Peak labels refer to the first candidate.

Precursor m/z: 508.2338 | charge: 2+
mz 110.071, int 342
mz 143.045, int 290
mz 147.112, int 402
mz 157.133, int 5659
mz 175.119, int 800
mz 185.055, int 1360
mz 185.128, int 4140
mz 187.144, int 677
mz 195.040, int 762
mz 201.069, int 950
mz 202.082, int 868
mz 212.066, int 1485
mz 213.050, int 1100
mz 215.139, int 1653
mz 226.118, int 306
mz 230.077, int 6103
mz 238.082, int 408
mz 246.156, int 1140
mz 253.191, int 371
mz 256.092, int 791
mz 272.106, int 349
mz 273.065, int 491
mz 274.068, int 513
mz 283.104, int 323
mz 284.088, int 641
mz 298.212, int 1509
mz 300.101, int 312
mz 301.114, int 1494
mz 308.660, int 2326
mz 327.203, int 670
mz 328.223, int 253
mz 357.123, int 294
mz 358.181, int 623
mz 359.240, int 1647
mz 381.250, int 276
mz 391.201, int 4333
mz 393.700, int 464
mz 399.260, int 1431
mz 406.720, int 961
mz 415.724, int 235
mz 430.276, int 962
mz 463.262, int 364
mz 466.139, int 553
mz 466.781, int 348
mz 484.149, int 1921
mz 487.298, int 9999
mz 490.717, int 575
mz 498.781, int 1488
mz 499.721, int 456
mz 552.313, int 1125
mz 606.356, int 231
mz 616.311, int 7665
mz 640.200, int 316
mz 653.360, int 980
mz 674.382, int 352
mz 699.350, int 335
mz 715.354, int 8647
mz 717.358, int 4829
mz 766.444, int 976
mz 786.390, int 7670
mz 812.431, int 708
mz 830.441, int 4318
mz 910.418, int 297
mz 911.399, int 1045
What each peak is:
y1: 175.12
y2: 246.16
y3: 359.24
y4: 430.28
y5: 487.30
y6: 715.35
y6++: 358.18
y7: 786.39
y7++: 393.70
b2: 230.08
b3: 301.11
b2-H2O: 212.07
b2-NH3: 213.05
b3-H2O: 283.10
b3-NH3: 284.09
b6-NH3: 640.20
a2: 202.08
parent-NH3++: 499.72
int. AI-CO: 157.13
int. AI: 185.13
int. AC[+125.0477]-CO: 272.11
int. AC[+125.0477]: 300.10
int. AC[+125.0477]G: 357.12
Top hit: DNAC[+125.0477]GAIAR
Confidence: 0.99
Also possible: none
Elemental formula: C40H66N14O15S | Error: -2.2 ppm | Intensity explained: 53% | Bonds covered: 7 of 8 | Precursor neutral mass: 1014.453 Da | Order not fixed by the main ion series: D1-N2

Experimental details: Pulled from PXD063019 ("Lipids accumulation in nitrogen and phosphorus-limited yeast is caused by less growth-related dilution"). The study covers Yarrowia lipolytica and Rhodotorula toruloides. Sample details: strain: IFO0880; material: cells; method: label-free data-dependent acquisition, Orbitrap Fusion Lumos. Proteolytic enzyme: trypsin. Acquired with HCD fragmentation.